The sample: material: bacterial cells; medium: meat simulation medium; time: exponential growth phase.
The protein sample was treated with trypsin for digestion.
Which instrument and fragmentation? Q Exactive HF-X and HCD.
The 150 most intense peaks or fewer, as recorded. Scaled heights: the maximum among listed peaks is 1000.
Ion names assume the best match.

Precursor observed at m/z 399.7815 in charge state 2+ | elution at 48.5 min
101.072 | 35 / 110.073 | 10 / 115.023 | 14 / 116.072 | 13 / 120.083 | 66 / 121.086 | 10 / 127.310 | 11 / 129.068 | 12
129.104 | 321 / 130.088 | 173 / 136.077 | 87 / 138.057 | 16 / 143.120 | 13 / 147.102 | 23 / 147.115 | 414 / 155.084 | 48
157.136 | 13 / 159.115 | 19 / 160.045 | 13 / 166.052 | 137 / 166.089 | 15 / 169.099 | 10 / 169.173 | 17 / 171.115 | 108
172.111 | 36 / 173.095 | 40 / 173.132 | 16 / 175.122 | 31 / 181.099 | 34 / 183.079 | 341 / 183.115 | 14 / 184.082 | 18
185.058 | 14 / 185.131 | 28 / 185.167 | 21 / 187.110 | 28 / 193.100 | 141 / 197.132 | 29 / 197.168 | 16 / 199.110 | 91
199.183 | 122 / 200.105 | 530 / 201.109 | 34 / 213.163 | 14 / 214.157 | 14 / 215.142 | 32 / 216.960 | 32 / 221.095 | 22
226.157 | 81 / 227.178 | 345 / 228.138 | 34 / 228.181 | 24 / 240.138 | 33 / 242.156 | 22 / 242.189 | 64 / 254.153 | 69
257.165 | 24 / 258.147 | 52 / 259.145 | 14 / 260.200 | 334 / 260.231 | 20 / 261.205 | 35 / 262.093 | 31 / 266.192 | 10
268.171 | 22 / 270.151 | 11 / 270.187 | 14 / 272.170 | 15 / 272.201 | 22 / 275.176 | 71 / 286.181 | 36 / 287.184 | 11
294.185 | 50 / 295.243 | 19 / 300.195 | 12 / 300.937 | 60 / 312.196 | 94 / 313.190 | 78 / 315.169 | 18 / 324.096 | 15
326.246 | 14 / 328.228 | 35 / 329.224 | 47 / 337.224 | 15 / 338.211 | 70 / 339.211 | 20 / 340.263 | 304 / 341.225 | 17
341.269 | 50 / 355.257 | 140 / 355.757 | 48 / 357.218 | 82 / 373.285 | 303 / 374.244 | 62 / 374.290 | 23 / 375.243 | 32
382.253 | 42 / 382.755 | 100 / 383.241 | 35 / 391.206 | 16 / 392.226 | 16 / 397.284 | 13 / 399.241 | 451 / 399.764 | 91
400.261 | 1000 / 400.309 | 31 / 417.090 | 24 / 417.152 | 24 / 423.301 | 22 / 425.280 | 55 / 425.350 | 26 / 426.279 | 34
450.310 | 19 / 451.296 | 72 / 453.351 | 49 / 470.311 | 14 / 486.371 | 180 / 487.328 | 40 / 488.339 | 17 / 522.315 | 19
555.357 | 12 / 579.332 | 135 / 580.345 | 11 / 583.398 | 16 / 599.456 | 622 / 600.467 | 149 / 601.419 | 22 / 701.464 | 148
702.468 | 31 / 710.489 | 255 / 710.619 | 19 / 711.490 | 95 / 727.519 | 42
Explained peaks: 147.115 -> y1 | 260.200 -> y2 | 373.285 -> y3 | 486.371 -> y4 | 599.456 -> y5 | 727.519 -> y6 | 200.105 -> b2 | 313.190 -> b3 | 129.104 -> y1-H2O | 130.088 -> y1-NH3 | 242.189 -> y2-H2O | 710.489 -> y6-NH3 | 183.079 -> b2-NH3 | 172.111 -> a2 | 199.183 -> int LI-CO | 227.178 -> int LI | 340.263 -> int LIL | 453.351 -> int LILL | 101.072 -> immonium Q | 184.082 -> b2-NH3 iso1 | 201.109 -> b2 iso1 | 228.181 -> int LI iso1 | 261.205 -> y2 iso1 | 341.269 -> int LIL iso1 | 374.290 -> y3 iso1 | 711.490 -> y6-NH3 iso1
Hits:
  AQLILLK	confident, 99%
Modified residues: none; Chemical formula: C38H71N9O9; Precursor error: +13.7 ppm; Bonds covered: 6 of 6; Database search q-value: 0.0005; Order taken from the database: none